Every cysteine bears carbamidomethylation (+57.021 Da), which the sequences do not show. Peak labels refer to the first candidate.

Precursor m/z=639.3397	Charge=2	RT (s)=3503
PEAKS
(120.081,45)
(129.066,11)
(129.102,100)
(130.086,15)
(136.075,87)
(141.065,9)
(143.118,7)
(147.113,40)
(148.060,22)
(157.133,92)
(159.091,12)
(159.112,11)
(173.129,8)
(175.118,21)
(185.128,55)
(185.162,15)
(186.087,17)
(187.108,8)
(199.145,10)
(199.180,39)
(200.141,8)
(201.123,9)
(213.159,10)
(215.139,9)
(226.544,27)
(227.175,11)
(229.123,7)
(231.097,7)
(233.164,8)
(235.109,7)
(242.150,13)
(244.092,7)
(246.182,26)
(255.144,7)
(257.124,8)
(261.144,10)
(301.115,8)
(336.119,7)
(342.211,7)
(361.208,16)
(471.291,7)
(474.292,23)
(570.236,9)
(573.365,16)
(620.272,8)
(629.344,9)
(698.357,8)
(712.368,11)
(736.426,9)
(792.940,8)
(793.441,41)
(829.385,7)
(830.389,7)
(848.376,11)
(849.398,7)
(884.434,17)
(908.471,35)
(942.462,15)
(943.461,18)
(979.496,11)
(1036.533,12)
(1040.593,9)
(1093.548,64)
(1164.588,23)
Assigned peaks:
129.066: internal-AG
129.102: y1-H2O
130.086: y1-NH3
136.075: Imm-Y
147.113: y1
157.133: a2
185.128: b2
186.087: internal-AGG
213.159: internal-VL
242.150: b3
244.092: internal-GAD
246.182: y2
257.124: internal-AGGA
301.115: internal-GGAD
336.119: internal-DGY
361.208: y3
474.292: y4
573.365: y5
736.426: y6
793.441: y7
908.471: y8
1036.533: y10
1093.548: y11
1164.588: y12
Top hit: LAGGADGYVLDVK (prob. 99%)
Mods: none; Monoisotopic mass: 1276.6663 Da; Matched intensity: 60%; Cleavages seen: 11 of 12; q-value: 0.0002; Taxon: Fervidobacterium pennivorans; Stretches of unproven order: G4-A5

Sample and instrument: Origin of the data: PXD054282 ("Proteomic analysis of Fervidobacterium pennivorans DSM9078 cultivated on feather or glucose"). The sample was obtained from Fervidobacterium pennivorans DSM 9078. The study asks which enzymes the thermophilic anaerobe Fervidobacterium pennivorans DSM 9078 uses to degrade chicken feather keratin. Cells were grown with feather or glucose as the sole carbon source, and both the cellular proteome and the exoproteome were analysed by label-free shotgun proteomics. Proteolysis: trypsin. Instrument: Orbitrap Exploris 480.